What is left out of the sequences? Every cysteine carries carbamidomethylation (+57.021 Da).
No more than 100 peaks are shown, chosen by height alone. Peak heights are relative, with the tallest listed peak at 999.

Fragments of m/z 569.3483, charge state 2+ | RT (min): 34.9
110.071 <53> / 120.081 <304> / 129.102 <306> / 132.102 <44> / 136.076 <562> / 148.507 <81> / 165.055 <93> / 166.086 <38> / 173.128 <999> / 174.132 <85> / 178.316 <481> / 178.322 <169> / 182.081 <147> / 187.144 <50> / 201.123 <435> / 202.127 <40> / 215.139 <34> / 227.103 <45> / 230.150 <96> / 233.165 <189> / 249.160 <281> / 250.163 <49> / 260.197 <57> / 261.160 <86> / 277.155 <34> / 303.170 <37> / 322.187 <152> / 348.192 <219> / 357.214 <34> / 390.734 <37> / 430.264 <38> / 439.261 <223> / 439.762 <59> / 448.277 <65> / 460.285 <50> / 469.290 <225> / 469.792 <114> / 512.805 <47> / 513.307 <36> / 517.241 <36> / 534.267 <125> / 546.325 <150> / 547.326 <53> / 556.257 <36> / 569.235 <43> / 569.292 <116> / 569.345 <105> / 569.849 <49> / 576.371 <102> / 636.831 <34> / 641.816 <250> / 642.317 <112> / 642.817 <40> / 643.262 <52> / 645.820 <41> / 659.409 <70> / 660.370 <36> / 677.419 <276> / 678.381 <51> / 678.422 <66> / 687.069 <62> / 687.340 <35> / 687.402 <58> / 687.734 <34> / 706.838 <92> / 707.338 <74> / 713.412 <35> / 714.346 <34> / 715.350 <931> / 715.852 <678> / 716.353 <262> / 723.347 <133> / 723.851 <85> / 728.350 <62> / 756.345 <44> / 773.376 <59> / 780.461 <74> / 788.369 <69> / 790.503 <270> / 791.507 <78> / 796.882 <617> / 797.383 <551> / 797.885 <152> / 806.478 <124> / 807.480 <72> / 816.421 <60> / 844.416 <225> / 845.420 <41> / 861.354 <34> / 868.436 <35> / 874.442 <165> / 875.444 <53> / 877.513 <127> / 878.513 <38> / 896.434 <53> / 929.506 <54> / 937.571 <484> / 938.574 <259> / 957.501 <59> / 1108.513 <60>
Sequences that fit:
1. SIFLTKSTKL (near certain)
PTMs: none; Chemical formula: C53H92N12O15; Precursor error: +1.3 ppm; Share of listed intensity explained: 31%; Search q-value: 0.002
Ions assigned: {"173.128": "a2", "937.571": "y8", "201.123": "b2", "120.081": "F immonium", "677.419": "y6", "790.503": "y7", "938.574": "y8 iso1", "469.290": "y8 2+", "348.192": "b3", "469.792": "y8 2+ iso1", "569.345": "parent 2+", "576.371": "y5", "174.132": "a2 iso1", "791.507": "y7 iso1", "659.409": "y6-H2O", "678.422": "y6 iso1", "448.277": "y4", "260.197": "y2", "460.285": "y8-H2O 2+", "569.849": "parent 2+ iso1", "132.102": "y1", "202.127": "b2 iso1", "430.264": "y4-H2O"}

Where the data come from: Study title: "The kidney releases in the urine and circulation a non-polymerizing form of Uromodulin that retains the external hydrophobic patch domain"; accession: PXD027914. The biological material was derived from Homo sapiens. Recorded for this sample: method: Orbitrap Fusion Lumos, chymotrypsin digest, EThcD. The sample was digested using chymotrypsin. The spectra were recorded with HCD fragmentation.